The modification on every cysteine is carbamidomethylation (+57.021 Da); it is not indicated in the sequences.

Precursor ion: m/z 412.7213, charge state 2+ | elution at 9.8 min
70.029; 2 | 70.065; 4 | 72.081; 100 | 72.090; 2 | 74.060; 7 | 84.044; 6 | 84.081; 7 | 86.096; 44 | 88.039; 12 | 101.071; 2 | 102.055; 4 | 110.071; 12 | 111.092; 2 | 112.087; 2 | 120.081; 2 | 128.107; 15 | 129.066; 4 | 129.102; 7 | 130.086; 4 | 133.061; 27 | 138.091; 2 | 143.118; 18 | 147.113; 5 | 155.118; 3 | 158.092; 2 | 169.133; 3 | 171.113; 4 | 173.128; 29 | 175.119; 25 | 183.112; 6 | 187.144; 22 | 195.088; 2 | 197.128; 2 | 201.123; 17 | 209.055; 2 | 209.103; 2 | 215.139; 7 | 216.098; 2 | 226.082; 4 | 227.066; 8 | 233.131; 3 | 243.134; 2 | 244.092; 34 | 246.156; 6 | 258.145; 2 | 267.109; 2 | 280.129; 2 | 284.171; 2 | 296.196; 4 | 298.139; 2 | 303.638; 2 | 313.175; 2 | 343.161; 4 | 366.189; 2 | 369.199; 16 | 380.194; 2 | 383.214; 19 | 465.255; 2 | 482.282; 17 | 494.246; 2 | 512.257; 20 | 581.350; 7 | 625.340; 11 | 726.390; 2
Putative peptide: DQVIGHR (80%)
Precursor neutral mass: 823.428 Da
Assignments:
- 72.081: imm V
- 86.096: imm L/I
- 244.092: b2
- 175.119: y1
- 143.118: internal-IG-CO
- 482.282: y4
- 369.199: y3
- 110.071: imm H
- 88.039: a1
- 227.066: b2-NH3
- 581.350: y5
- 84.044: imm Q-NH3
- 226.082: b2-H2O
- 171.113: internal-IG
- 343.161: b3
- 233.131: y4-NH3^2+
- 216.098: a2
- 158.092: y1-NH3
- 101.071: imm Q
- 112.087: imm R-NH3
- 195.088: internal-GH
- 465.255: y4-NH3

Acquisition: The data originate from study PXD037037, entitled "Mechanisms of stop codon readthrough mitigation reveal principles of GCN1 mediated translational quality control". Organisms in this study: Caenorhabditis elegans and Homo sapiens. Proteolytic enzyme: trypsin. The fragmentation method was HCD, and the measurements were made on Q Exactive HF.